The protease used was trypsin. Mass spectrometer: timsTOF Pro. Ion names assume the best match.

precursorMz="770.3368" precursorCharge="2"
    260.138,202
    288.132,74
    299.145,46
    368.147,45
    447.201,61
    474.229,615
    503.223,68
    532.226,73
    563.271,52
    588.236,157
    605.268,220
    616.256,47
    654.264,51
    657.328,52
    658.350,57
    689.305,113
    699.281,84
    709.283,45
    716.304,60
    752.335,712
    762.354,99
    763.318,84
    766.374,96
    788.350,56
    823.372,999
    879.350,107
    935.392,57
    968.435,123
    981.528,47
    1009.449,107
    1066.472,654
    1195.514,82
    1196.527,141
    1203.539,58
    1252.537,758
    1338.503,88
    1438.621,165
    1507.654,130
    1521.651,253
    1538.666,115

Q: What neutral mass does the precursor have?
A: 1538.659 Da. Working: subtract the proton mass 1.00728 from the m/z, then multiply by 2.

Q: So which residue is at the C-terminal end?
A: R, that is, arginine.

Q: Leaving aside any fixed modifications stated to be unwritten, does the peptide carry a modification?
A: No, there is none to report.

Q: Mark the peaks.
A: 474.229 -> y4, 605.268 -> y5, 752.335 -> y6, 823.372 -> y7, 1009.449 -> y8, 1066.472 -> y9, 1195.514 -> y10, 1252.537 -> y11, 1438.621 -> y12, 288.132 -> b2, 935.392 -> b8, 588.236 -> y5-NH3, 699.281 -> b6-H2O, 260.138 -> a2, 447.201 -> int AFMP

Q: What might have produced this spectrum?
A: TWGEGWAFMPSDR 0.99

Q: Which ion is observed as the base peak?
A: The peak at m/z 823.372 belongs to y7, i.e. the last 7 residues (AFMPSDR), charge 1+.

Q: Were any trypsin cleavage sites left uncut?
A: Zero missed sites.

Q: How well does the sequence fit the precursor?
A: Against the calculated m/z of 770.3379, the error is -1.4 ppm.

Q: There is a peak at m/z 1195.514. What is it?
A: The ion y10 accounts for m/z 1195.514: the last 10 residues (EGWAFMPSDR), charge 1+.